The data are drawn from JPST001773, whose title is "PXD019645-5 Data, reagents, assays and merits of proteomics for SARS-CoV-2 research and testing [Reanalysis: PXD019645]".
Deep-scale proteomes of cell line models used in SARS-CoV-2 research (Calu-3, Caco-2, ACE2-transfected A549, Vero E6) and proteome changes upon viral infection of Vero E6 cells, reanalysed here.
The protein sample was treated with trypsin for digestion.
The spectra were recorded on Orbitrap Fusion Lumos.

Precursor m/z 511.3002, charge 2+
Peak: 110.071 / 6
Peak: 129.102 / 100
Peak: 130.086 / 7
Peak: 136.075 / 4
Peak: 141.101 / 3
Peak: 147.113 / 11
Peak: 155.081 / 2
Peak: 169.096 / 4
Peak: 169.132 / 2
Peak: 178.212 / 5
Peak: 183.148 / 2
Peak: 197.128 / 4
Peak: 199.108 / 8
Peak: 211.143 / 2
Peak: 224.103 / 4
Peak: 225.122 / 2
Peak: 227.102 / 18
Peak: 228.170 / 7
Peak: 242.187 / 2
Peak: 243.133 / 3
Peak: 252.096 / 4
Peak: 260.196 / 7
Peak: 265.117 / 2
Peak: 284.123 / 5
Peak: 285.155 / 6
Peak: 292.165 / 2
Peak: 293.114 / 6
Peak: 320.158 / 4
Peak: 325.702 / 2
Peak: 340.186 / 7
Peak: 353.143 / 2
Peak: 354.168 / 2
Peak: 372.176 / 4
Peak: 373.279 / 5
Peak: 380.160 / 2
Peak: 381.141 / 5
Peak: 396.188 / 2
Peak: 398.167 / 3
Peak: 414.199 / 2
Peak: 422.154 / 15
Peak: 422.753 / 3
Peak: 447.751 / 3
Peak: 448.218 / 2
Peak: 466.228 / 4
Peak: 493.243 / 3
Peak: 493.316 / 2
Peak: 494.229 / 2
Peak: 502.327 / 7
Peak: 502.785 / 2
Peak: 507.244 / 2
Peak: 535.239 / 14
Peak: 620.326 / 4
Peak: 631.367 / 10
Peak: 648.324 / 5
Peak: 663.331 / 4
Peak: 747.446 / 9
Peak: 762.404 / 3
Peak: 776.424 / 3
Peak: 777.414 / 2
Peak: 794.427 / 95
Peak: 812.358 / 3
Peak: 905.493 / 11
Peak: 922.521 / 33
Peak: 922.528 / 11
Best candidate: VKYEELLK (99%)
Share of listed intensity explained: 69%
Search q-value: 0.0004
Observed mass: 1020.586 Da
Identified fragments: 129.102 = y1-H2O, 130.086 = y1-NH3, 136.075 = immonium Y, 147.113 = y1, 211.143 = b2-NH3, 225.122 = internal-EL-H2O, 228.170 = b2, 242.187 = y2-H2O, 243.133 = internal-EL, 260.196 = y2, 265.117 = internal-YE-CO, 292.165 = internal-KY, 293.114 = internal-YE, 354.168 = internal-EEL-H2O, 372.176 = internal-EEL, 373.279 = y3, 422.154 = internal-YEE, 502.327 = y4, 502.785 = parent-NH3^2, 535.239 = internal-YEEL, 631.367 = y5, 762.404 = b6, 776.424 = y6-H2O, 794.427 = y6, 905.493 = y7-NH3, 922.521 = y7